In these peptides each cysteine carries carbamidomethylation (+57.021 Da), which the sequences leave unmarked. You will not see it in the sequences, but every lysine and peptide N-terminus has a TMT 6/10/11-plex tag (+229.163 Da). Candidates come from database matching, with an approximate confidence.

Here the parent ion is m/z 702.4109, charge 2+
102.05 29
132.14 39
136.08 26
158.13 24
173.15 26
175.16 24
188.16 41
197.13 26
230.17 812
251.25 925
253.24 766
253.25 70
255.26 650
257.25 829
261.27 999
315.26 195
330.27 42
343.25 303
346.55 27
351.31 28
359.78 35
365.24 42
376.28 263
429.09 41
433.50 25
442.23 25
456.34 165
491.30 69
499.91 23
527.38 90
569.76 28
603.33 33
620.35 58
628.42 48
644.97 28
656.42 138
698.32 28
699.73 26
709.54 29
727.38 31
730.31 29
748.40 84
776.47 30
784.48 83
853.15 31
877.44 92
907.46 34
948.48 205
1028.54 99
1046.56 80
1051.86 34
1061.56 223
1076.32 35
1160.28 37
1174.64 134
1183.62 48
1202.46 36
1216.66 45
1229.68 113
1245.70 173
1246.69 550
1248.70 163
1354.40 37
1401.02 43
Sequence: ILAEQEDK
Confidence: 0.99
Mods: only the fixed ones
Molecular formula: C56[13C]8H108N12[15N]2O20
Intensity explained: 31%
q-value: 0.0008
Order not shown by the fragments: none
Peak assignments: {"immonium E": 102.05, "whole tag": 230.17, "a1": 315.26, "b1": 343.25, "y1": 376.28, "int LAEQ": 442.23, "b2": 456.34, "y2": 491.30, "b3": 527.38, "y3": 620.35, "a4": 628.42, "b4": 656.42, "y4": 748.40, "b5": 784.48, "y5": 877.44, "y6": 948.48, "b7": 1028.54, "y7": 1061.56}

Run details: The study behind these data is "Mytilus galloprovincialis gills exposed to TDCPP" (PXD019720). The sample analysed here came from Mytilus galloprovincialis. Sample details: run type: fraction series; material: gills; mixed conditions: control, solvent control (acetone) and TDCPP 10 µg/L at 7 and 28 days; extract: high pH reversed-phase peptide fraction; fraction: fraction 3. Enzyme used for proteolysis: trypsin. The spectra were recorded on LTQ Orbitrap Elite.